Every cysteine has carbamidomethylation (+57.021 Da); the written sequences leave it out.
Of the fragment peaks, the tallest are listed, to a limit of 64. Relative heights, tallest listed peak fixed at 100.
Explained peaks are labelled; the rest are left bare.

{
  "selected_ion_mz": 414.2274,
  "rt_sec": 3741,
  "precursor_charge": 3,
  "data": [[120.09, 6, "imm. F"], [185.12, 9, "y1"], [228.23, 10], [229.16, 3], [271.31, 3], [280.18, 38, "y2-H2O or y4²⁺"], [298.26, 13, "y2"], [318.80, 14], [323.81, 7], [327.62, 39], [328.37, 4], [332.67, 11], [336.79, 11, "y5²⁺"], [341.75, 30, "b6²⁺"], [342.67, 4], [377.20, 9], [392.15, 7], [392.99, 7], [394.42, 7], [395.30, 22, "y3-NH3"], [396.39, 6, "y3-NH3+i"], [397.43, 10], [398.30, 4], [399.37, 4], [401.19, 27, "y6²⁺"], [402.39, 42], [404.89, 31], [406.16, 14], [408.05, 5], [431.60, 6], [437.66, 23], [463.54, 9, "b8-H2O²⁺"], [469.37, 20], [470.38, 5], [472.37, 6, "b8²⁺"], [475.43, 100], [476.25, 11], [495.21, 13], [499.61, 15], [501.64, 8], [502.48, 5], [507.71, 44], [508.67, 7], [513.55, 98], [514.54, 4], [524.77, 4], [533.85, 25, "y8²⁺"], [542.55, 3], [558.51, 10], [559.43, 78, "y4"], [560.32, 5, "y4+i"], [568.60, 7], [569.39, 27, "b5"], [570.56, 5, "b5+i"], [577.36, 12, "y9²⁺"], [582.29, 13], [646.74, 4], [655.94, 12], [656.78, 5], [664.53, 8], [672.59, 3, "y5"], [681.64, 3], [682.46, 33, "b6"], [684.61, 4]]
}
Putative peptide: SSK(+8)EELFNLR(+10)
Confidence: 0.99
Monoisotopic mass: 1239.6578 Da; Precursor mass error: +2.1 ppm; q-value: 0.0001; From protein: Large ribosomal subunit protein uL29 (rpmC, P66172); Protein's organism: Staphylococcus aureus; Precursor neutral mass: 1239.660 Da

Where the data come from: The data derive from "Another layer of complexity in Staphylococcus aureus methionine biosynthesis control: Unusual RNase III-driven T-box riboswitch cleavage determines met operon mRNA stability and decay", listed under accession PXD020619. The sample was sourced from Staphylococcus aureus subsp. aureus str. Newman. Proteins were subjected to digestion with trypsin. Fragmentation: CID. Fragment tolerance: 0.5 m/z.